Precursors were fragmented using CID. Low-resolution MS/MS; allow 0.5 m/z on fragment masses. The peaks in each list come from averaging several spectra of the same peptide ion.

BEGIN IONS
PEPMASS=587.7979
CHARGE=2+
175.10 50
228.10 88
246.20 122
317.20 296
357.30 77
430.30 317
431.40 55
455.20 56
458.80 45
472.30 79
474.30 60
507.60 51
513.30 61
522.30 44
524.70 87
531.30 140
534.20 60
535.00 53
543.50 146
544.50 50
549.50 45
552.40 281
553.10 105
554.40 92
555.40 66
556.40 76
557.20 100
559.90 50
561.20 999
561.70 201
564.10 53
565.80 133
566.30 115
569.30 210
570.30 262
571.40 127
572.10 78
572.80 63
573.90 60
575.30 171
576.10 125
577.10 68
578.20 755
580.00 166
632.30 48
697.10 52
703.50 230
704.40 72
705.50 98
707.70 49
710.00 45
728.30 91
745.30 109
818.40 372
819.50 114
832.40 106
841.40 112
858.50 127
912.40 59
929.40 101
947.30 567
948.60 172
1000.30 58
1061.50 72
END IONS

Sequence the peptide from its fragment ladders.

The precursor is at m/z 587.7979, its charge is 2+, and its neutral mass is 1173.581 Da.

Series: y; read from: C-terminus; start: water plus a proton (19.018):
y1 175.10: +156.08 = R
y2 246.20: +71.10 = A
y3 317.20: +71.00 = A
y4 430.30: +113.10 = L/I
y5 543.50: +113.20 = L/I
y(n) 703.50: +160.00 = possibly C + G
y(n) 818.40: +114.90 = D
y(n) 947.30: +128.90 = E
y(n) 1061.50: +114.20 = N
Gap between the last y ion and the whole peptide (MH+): 113.09 = L/I

b ions in order from the N-terminus, measured from a proton (1.007):
b2 228.10: +227.09 = possibly A + R, or K/Q + V, or L/I + N
b3 357.30: +129.20 = E
b4 472.30: +115.00 = D
b(n) 632.30: +160.00 = possibly C + G
b(n) 745.30: +113.00 = L/I
b(n) 858.50: +113.20 = L/I
b(n) 929.40: +70.90 = A
End of the b ladder to MH+ - H2O: 227.18 = possibly A + R, or K/Q + V, or L/I + N

Combined: LNED{160.00}LLAAR. These steps give only the mass of each gap. Any L could be I.

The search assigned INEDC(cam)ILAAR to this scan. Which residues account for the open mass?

Gap 160.00 -> C(cam) (160.031)
Calculated mass 1173.581 Da; observed 1173.581 Da.

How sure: high, 99%
Peak identities: 175.10 [y_1]; 228.10 [b_2]; 246.20 [y_2]; 317.20 [y_3]; 357.30 [b_3]; 430.30 [y_4]; 431.40 [y_4 M+1]; 455.20 [b_4-NH3]; 472.30 [b_4]; 474.30 [y_8²⁺]; 531.30 [y_9²⁺]; 543.50 [y_5]; 544.50 [y_5 M+1]; 632.30 [b_5]; 703.50 [y_6]; 704.40 [y_6 M+1]; 728.30 [b_6-NH3]; 745.30 [b_6]; 818.40 [y_7]; 819.50 [y_7 M+1]; 841.40 [b_7-NH3]; 858.50 [b_7]; 912.40 [b_8-NH3]; 929.40 [b_8]; 947.30 [y_8]; 1061.50 [y_9]